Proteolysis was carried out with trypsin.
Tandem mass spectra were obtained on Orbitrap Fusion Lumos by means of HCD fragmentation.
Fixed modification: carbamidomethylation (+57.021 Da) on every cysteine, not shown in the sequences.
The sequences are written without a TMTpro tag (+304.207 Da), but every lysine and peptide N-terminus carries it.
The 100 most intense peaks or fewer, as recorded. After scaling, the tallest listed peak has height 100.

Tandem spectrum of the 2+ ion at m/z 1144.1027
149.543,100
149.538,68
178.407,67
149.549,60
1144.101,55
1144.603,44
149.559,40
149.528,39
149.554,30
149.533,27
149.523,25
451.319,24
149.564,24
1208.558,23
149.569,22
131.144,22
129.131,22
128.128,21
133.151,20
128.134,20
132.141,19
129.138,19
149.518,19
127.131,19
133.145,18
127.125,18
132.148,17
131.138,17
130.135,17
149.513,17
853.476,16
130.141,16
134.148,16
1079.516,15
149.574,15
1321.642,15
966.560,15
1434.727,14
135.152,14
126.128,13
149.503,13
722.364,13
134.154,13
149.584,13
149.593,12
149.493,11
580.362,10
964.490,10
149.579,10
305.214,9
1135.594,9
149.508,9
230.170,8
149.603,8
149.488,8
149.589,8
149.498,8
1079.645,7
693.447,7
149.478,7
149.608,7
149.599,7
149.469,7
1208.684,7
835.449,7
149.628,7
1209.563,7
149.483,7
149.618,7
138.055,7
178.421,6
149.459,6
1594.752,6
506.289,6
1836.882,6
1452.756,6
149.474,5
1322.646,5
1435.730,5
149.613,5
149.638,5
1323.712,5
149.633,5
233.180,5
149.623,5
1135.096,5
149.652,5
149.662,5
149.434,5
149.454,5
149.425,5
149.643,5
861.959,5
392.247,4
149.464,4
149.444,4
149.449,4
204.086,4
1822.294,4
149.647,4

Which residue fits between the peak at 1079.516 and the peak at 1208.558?
Spacing 129.042 -> glutamate (E), residue mass 129.043.

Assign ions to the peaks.
126.128 tag reporter, 127.125 tag reporter, 127.131 tag reporter, 128.128 tag reporter, 128.134 tag reporter, 129.131 tag reporter, 129.138 tag reporter, 130.135 tag reporter, 130.141 tag reporter, 131.138 tag reporter, 131.144 tag reporter, 132.141 tag reporter, 132.148 tag reporter, 133.145 tag reporter, 133.151 tag reporter, 134.148 tag reporter, 134.154 tag reporter, 135.152 tag reporter, 305.214 whole tag, 392.247 b_1, 451.319 y_1, 506.289 b_2, 580.362 y_2, 693.447 y_3, 722.364 b_4, 835.449 b_5, 853.476 y_4, 964.490 b_6, 966.560 y_5, 1079.516 b_7, 1079.645 y_6, 1135.096 precursor-H2O^2, 1135.594 precursor-NH3^2, 1144.101 precursor^2, 1144.603 precursor^2 M+1, 1208.558 b_8, 1208.684 y_7, 1209.563 b_8 M+1, 1321.642 b_9, 1322.646 b_9 M+1, 1323.712 y_8, 1434.727 b_10, 1435.730 b_10 M+1, 1452.756 y_9, 1594.752 b_11, 1836.882 b_13

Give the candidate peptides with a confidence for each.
{"SNSELEDEILCLEK": "99%"}

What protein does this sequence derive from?
cTAGE family member 15 (CTAGE15, A4D2H0), residues 138 to 151; number of other genes with the same peptide: 5.

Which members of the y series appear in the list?
y1, y2, y3, y4, y5, y6, y7, y8 and y9.